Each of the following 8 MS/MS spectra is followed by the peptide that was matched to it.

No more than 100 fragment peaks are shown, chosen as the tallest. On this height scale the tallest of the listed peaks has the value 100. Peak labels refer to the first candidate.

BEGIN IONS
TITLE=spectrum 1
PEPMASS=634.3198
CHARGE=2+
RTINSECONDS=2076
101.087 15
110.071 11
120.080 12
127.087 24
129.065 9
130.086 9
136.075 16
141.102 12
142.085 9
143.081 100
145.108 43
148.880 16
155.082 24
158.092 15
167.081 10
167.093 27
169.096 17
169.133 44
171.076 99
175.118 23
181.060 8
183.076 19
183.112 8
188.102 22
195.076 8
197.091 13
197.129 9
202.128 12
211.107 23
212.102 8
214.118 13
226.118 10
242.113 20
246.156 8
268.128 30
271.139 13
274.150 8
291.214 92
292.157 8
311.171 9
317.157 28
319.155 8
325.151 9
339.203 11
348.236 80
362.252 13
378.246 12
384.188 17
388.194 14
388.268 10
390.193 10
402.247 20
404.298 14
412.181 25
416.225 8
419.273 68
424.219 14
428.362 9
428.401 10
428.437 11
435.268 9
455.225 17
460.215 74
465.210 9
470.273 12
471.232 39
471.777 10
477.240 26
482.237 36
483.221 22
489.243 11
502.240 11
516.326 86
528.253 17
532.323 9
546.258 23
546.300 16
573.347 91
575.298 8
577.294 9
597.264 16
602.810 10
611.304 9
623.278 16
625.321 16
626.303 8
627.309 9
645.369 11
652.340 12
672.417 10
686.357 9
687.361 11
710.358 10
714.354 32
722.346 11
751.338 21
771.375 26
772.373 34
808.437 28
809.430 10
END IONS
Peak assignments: b3 460.215 | cleaved tag 145.108 | y7 808.437 | y1 175.118 | b4 623.278 | parent-H2O^2+ 625.321 | imm. Y 136.075 | y5 546.300 | y1-NH3 158.092 | y9-NH3^2+ 489.243 | b5 722.346 | y6 645.369 | a1 246.156 | b1 274.150
Leading candidate: [iTRAQ4plex]-EADYVAQATR - very likely, 90%
Monoisotopic mass: 1266.6326 Da; Bonds covered: 5 of 9; Protein match: Heme-binding protein 1 (HEBP1, Q9NRV9); Position in protein: 141-150; Neutral mass: 1266.625 Da; Residues whose order the peaks leave open: A2-D3, A6-T9

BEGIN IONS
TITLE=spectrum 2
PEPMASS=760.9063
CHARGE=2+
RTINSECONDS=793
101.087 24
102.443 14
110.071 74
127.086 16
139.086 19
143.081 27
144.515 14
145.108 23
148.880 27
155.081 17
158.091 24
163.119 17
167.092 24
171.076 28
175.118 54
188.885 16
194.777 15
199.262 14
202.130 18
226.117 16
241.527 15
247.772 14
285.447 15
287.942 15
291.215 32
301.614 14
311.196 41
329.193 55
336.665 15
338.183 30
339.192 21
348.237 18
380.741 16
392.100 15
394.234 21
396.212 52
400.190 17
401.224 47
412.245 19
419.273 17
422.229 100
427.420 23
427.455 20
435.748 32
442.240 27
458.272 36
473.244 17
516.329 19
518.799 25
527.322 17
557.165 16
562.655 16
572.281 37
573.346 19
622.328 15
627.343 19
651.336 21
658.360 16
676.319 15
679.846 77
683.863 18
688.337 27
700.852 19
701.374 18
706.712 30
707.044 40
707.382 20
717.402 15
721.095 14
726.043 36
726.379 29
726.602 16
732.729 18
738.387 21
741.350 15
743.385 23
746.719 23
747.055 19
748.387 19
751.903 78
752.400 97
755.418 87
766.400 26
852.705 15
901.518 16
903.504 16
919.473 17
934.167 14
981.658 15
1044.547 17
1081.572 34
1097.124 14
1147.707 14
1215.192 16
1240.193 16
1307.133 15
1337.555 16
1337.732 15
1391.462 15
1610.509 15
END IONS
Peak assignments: b3-H2O 422.229 | parent-NH3^2+ 752.400 | y7 755.418 | parent-H2O^2+ 751.903 | imm. H 110.071 | y1 175.118 | a2 311.196 | y10 1081.572 | y8^2+ 442.240 | b6 766.400 | y1-NH3 158.091 | cleaved tag 145.108 | b2 339.192 | y12-H2O^2+ 651.336 | y7-NH3 738.387 | a3 412.245 | b6-H2O 748.387 | b1 202.130 | y3-NH3 400.190 | int PGA 226.117 | y6 658.360
Leading candidate: [iTRAQ4plex]-GHTPTQPGALNQR - near certain, 99%
Monoisotopic mass: 1519.7977 Da; Bonds covered: 7 of 12; Protein match: Basement membrane-specific heparan sulfate proteoglycan core protein (HSPG2, P98160); Position in protein: 648-660; Neutral mass: 1519.798 Da; Residues whose order the peaks leave open: P4-T5, G8-Q12

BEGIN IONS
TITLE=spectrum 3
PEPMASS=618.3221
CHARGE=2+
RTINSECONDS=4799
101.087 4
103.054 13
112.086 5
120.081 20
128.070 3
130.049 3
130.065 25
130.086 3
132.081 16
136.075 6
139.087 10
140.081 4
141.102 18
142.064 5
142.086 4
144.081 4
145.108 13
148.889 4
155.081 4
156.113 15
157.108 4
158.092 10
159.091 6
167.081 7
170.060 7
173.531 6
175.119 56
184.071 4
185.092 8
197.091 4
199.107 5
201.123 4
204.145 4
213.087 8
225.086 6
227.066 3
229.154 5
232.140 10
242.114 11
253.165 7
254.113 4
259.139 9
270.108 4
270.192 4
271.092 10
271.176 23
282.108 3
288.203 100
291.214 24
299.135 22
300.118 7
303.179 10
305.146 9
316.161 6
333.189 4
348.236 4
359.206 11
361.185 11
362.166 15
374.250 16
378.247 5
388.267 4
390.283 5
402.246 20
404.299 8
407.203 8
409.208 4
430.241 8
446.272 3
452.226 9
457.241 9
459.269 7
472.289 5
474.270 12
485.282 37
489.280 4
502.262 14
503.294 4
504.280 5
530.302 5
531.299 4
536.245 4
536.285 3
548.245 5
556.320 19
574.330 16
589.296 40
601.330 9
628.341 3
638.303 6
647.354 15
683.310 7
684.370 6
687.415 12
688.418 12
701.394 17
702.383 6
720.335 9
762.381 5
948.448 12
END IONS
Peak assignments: y2 288.203 | y1 175.119 | b4 589.296 | y2-NH3 271.176 | y5 647.354 | cleaved tag 145.108 | b7 948.448 | b3 474.270 | b2 361.185 | y1-NH3 158.092 | b1 232.140 | b5 720.335 | imm. R-NH3 112.086 | y6 762.381 | y1-H2O 157.108 | y2-H2O 270.192 | a2 333.189 | a1 204.145 | a3 446.272
Leading candidate: [iTRAQ4plex]-SELDMLDIR - near certain, 99%
Monoisotopic mass: 1234.6349 Da; Bonds covered: 7 of 8; Protein match: Annexin A6 (ANXA6, P08133); Position in protein: 282-290; Neutral mass: 1234.630 Da; Residues whose order the peaks leave open: L6-D7

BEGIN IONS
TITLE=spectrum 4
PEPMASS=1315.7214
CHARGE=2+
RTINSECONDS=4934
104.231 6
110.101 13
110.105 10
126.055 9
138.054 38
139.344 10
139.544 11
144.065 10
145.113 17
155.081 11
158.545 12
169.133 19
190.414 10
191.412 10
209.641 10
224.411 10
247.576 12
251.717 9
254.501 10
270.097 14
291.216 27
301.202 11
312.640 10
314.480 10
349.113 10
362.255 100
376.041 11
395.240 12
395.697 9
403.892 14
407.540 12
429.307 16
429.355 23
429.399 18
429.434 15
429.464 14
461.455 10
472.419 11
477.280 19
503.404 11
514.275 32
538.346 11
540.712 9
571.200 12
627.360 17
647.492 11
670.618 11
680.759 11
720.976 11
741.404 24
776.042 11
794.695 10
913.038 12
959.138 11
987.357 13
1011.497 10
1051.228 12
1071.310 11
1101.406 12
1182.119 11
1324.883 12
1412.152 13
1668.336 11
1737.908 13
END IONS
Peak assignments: y2 362.255 | b5 514.275 | y1 291.216 | b7 741.404 | y3 477.280 | b6 627.360
Leading candidate: [iTRAQ4plex]-ASGPGLNTTGVPASLPVEFTIDAK[iTRAQ4plex] - very likely, 90%
Monoisotopic mass: 2629.4207 Da; Bonds covered: 6 of 23; Protein match: Filamin-A (FLNA, P21333); Position in protein: 1550-1573; Neutral mass: 2629.428 Da; Residues whose order the peaks leave open: A1-G5, T8-I21

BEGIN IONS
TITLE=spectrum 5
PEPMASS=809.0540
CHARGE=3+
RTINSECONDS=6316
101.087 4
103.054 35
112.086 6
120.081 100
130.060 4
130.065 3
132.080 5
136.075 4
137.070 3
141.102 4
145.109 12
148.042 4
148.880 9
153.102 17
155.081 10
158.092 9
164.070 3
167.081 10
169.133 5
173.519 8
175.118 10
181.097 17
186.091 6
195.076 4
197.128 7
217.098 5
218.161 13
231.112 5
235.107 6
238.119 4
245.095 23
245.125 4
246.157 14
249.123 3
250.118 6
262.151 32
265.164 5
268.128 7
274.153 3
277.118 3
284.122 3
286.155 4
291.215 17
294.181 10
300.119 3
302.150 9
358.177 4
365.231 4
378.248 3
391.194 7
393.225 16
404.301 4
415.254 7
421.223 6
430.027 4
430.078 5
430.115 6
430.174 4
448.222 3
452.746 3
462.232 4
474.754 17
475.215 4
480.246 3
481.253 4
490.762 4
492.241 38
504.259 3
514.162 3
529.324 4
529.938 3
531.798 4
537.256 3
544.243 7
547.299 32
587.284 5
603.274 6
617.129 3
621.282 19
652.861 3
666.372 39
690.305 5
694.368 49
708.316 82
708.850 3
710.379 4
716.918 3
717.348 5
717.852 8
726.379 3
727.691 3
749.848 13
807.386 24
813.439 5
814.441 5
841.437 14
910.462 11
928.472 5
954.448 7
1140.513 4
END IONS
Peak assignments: imm. F 120.081 | y6 708.316 | b5 694.368 | a5 666.372 | y4 492.241 | b4 547.299 | y2 262.151 | y7 807.386 | int PM[Oxidation] 245.095 | y5 621.282 | b2 393.225 | b1 246.157 | b6 841.437 | a1 218.161 | cleaved tag 145.109 | b7-H2O 910.462 | y1 175.118 | int PG 155.081 | int FPG 302.150 | y1-NH3 158.092 | y3 391.194 | y8 954.448 | int PM[Oxidation]LGE 544.243 | int FS 235.107 | imm. R-NH3 112.086 | y5-H2O 603.274 | int FS-H2O 217.098 | a6 13C 814.441 | b7 928.472 | a6 813.439 | y6-H2O 690.305 | y2-NH3 245.125 | y10 1140.513 | a2 365.231 | int PM[Oxidation]L 358.177 | y4-NH3 475.215 | int EF 277.118 | int EF-CO 249.123
Leading candidate: [iTRAQ4plex]-TFPGFFSPM[Oxidation]LGEFVSETESR - near certain, 99%
Monoisotopic mass: 2424.1429 Da; Bonds covered: 15 of 19; Protein match: Fibrinogen alpha chain (FGA, P02671); Position in protein: 528-547; Neutral mass: 2424.140 Da; Residues whose order the peaks leave open: P3-G4, P8-L10, G11-E12

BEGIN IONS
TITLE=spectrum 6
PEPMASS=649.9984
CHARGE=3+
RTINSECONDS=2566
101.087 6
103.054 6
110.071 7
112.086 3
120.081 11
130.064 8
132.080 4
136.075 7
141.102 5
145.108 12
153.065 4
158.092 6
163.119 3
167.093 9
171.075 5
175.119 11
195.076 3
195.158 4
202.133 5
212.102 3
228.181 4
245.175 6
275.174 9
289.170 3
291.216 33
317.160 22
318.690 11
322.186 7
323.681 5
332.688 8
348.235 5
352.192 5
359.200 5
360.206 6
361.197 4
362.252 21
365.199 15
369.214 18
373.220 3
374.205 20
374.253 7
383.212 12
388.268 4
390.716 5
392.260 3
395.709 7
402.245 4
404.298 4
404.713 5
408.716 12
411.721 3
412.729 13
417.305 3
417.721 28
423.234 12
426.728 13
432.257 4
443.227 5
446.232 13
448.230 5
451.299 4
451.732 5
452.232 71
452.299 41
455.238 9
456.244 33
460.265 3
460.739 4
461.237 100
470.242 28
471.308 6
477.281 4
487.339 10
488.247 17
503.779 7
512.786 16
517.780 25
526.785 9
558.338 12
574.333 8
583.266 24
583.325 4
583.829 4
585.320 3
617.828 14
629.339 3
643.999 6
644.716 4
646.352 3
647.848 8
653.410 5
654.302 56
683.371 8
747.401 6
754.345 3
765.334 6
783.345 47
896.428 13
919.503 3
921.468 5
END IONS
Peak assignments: b6-H2O^2+ 461.237 | y5 654.302 | y6 783.345 | b6^2+ 470.242 | b5-H2O^2+ 417.721 | b7-H2O^2+ 517.780 | y4 583.266 | b4-H2O^2+ 374.205 | y7 896.428 | b5^2+ 426.728 | b4^2+ 383.212 | cleaved tag 145.108 | y3 423.234 | y1 175.119 | imm. F 120.081 | b7^2+ 526.785 | b3^2+ 332.688 | b9^2+ 647.848 | b10^2+ 683.371 | y2 322.186 | y6-H2O 765.334 | parent-H2O^3+ 643.999 | y1-NH3 158.092 | b4-H2O 747.401 | b3-H2O^2+ 323.681 | b6-H2O 921.468 | b8^2+ 13C 583.829 | b8^2+ 583.325 | b2^2+ 289.170 | b3-H2O 646.352 | b1 417.305 | imm. R-NH3 112.086
Leading candidate: [iTRAQ4plex]-K[iTRAQ4plex]C[Carbamidomethyl]STSSLLEAC[Carbamidomethyl]TFR - near certain, 99%
Monoisotopic mass: 1946.9798 Da; Bonds covered: 13 of 13; Protein match: Serotransferrin (TF, P02787); Position in protein: 683-696; Neutral mass: 1946.973 Da; Residues whose order the peaks leave open: none

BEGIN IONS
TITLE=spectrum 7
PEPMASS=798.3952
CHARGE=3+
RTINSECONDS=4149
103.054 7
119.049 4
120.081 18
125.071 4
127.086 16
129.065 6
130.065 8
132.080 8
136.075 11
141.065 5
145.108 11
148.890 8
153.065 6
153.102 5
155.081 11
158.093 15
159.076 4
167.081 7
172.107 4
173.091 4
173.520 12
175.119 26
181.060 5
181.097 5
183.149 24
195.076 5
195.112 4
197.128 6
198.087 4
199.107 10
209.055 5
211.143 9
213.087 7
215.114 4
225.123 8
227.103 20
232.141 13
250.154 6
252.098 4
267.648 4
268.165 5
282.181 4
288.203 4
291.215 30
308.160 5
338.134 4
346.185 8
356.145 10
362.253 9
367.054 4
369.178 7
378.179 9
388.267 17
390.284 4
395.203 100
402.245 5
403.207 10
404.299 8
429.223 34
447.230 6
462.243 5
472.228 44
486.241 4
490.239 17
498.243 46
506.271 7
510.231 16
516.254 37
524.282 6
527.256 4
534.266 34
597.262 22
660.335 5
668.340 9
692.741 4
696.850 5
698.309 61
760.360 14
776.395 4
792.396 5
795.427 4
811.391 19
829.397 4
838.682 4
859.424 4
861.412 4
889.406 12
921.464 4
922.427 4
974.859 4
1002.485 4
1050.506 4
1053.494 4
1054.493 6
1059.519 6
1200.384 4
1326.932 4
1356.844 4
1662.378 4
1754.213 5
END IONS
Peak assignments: y3 395.203 | y6 698.309 | b4-H2O 516.254 | b3-H2O 429.223 | b4 534.266 | y1 175.119 | int PL-CO 183.149 | y5 597.262 | int PE 227.103 | y7 811.391 | int GP-CO 127.086 | y4 510.231 | y1-NH3 158.093 | b6 760.360 | b1 232.141 | b7 889.406 | cleaved tag 145.108 | imm. Y 136.075 | int GP 155.081 | int PEE 356.145 | int PE-CO 199.107 | int PL 211.143 | y3-NH3 378.179 | b2 346.185 | a4 506.271 | b3 447.230 | int PLANQ 524.282 | b9 1059.519 | int LGP 268.165 | parent-H2O^3+ 792.396 | y8-NH3 922.427 | b8 1002.485 | int PEE-H2O 338.134 | y2-NH3 215.114 | y9 1053.494 | a7 861.412 | int PLA 282.181 | y17-H2O^2+ 921.464 | y9^2+ 527.256
Leading candidate: [iTRAQ4plex]-SNTSPEELGPLANQLTSDYGR - near certain, 99%
Monoisotopic mass: 2392.1628 Da; Bonds covered: 15 of 20; Protein match: Talin-1 (TLN1, Q9Y490); Position in protein: 1875-1895; Neutral mass: 2392.164 Da; Residues whose order the peaks leave open: P5-E6, P10-A12, N13-Q14, Y19-G20

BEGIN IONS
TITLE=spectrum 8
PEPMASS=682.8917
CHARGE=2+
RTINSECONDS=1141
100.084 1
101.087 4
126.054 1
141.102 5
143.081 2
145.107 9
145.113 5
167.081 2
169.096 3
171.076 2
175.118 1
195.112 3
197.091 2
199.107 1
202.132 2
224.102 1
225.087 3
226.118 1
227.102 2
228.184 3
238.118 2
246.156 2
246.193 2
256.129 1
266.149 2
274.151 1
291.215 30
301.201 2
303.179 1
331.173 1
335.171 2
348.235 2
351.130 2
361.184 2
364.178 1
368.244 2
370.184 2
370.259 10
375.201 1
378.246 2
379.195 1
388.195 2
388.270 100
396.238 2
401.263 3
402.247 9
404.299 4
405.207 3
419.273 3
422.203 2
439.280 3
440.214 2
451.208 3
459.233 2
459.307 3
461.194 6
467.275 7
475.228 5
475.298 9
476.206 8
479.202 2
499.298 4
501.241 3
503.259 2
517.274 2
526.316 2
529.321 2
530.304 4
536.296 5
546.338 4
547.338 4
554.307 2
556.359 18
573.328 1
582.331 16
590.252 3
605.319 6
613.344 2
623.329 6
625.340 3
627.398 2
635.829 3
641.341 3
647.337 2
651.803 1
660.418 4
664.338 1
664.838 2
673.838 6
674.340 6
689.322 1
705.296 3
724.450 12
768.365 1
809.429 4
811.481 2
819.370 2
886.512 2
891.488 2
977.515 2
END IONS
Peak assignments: y2 388.270 | y1 291.215 | y4 556.359 | y11^2+ 582.331 | y6 724.450 | y2-H2O 370.259 | b4 467.275 | b6-H2O 623.329 | b5-H2O 536.296 | int PA-CO 141.102 | b8 809.429 | b6 641.341 | y3 459.307 | int PP 195.112 | int PA 169.096 | a4 439.280 | int PPA 266.149 | int PPASS 440.214 | a6 613.344 | b5 554.307 | int PAS-H2O 238.118 | b10 977.515 | y5 627.398 | y7 811.481 | b1 202.132 | a3 368.244 | a5 526.316 | b3 396.238 | y11-H2O^2+ 573.328 | int PAS 256.129
Leading candidate: [iTRAQ4plex]-GPPASSPAPAPK[iTRAQ4plex] - near certain, 99%
Monoisotopic mass: 1363.7703 Da; Bonds covered: 10 of 11; Protein match: Zyxin (ZYX, Q15942); Position in protein: 254-265; Neutral mass: 1363.769 Da; Residues whose order the peaks leave open: none

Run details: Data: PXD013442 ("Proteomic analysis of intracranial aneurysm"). Organism: Homo sapiens. Recorded for this sample: material: brain vessel tissue; groups in itraq mix: control and three intracranial aneurysm subgroups (pooled). Proteins were cut into peptides with trypsin. Spectra were acquired by HCD fragmentation; the instrument was LTQ Orbitrap.